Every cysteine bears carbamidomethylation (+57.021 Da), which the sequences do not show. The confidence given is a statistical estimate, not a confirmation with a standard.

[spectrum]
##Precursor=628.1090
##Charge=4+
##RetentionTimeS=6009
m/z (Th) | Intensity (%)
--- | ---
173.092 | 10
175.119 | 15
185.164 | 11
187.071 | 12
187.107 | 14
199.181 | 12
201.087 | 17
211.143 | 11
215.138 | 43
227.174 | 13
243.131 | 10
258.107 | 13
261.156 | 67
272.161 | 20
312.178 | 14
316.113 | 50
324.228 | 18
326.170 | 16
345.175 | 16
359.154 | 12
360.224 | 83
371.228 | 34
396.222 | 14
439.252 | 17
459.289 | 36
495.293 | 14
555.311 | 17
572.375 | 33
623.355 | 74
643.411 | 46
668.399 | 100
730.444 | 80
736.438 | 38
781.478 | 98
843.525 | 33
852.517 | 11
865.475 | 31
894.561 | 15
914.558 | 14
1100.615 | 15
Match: TKDPLLIIAEDVTGEALSALVVNK [0.99]
PTMs: none
Error: +0.7 ppm
Matched intensity: 76%
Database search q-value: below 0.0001
Protein: 60 kDa chaperonin (PTTT1_LOCUS29181, A0A8J9X3L6)
Protein's organism: Phaeodactylum tricornutum
Residues the ladder does not order: T1-D3, P4-L5, A9-T13, G14-E15, N23-K24
Fragment matches: 261.156 y2 | 360.224 y3 | 459.289 y4 | 572.375 y5 | 643.411 y6 | 730.444 y7 | 843.525 y8 | 914.558 y9 | 1100.615 y11 | 345.175 b3 | 173.092 b3++ | 555.311 b5 | 668.399 b6 | 781.478 b7 | 894.561 b8 | 187.071 int GE | 199.181 int LL-CO | 201.087 int AE | 211.143 int PL | 227.174 int LL | 258.107 int GEA | 272.161 int ALS | 316.113 int AED | 324.228 int PLL | 326.170 int DPL | 359.154 int TGEA | 371.228 int SALV | 439.252 int DPLL

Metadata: Organism(s): Phaeodactylum tricornutum. Recorded for this sample: material: cells. The digest was prepared with trypsin. Analysis was carried out on Q Exactive Plus.